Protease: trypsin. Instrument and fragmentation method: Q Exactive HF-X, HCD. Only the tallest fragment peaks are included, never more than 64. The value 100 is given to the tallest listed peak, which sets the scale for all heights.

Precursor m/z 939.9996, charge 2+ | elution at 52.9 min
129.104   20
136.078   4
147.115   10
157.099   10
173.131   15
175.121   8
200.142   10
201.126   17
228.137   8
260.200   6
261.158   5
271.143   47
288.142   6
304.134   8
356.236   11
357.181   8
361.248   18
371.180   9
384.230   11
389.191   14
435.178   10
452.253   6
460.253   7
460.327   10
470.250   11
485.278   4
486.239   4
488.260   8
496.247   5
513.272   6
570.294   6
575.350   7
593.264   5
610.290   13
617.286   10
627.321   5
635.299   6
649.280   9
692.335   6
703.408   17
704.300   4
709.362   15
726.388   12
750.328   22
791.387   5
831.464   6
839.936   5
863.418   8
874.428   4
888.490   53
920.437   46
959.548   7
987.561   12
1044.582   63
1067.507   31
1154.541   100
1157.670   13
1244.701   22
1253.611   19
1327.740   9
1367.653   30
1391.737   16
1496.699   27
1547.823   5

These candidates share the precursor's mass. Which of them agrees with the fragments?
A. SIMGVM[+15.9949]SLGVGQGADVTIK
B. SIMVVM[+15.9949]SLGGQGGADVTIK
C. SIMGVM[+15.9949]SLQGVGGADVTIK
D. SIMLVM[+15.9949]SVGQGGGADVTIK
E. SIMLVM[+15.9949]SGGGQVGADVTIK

Answer: A
b and y ions with a match: 18 for A, 9 for B, 15 for C, 8 for D and 10 for E.

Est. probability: 99%
Annotation:
129.104  y1-18
147.115  y1
173.131  a2
201.126  b2
260.200  y2
288.142  internal MGV
304.134  internal GVM[+15.9949]
361.248  y3
371.180  b4-18
389.191  b4
435.178  internal MGVM[+15.9949]
470.250  b5-18
485.278  y10-18^2
488.260  b5
575.350  y5
617.286  b6-18
635.299  b6
703.408  y7
831.464  y8
839.936  y17^2
874.428  b9-18
888.490  y9
987.561  y10
1044.582  y11
1157.670  y12
1244.701  y13
1327.740  y14-64
1391.737  y14
1547.823  y16